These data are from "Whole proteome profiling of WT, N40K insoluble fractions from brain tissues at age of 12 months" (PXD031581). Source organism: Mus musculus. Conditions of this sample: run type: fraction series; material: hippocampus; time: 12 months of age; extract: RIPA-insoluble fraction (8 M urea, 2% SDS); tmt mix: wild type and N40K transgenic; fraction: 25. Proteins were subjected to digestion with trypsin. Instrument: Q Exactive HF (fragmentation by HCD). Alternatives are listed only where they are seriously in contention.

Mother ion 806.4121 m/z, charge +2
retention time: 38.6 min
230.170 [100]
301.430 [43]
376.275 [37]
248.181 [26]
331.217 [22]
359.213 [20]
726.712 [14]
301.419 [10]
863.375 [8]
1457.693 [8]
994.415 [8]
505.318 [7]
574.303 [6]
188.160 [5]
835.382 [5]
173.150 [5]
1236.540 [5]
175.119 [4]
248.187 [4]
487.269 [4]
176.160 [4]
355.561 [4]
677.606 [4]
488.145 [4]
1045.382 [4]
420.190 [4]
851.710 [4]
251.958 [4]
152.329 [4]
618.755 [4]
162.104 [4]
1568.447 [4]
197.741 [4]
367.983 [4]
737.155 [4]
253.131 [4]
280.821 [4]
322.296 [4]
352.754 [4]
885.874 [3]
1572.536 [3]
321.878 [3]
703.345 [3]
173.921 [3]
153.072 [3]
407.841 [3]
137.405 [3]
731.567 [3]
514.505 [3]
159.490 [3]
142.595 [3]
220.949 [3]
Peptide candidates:
  [+229.1629]-EQSEC[+57.0215]MLEK[+229.1629] | secure
PTMs: a TMT 6/10/11-plex tag on the N-terminus, carbamidomethylation on C5 and a TMT 6/10/11-plex tag on K9 | Elemental formula: C61[13C]8H116N14[15N]2O23S2 | Calculated mass: 1610.8050 Da | Source protein: Heat shock 70 kDa protein 12B (Hspa12b, Q9CZJ2) | Residues: 190-198 | Taxon: Mus musculus | Precursor neutral mass: 1610.810 Da | Order taken from the database: none
Fragment annotation:
376.275  y1
505.318  y2
359.213  b1
487.269  b2
574.303  b3
703.345  b4
863.375  b5
994.415  b6
1236.540  b8
331.217  a1
835.382  a5
230.170  intact tag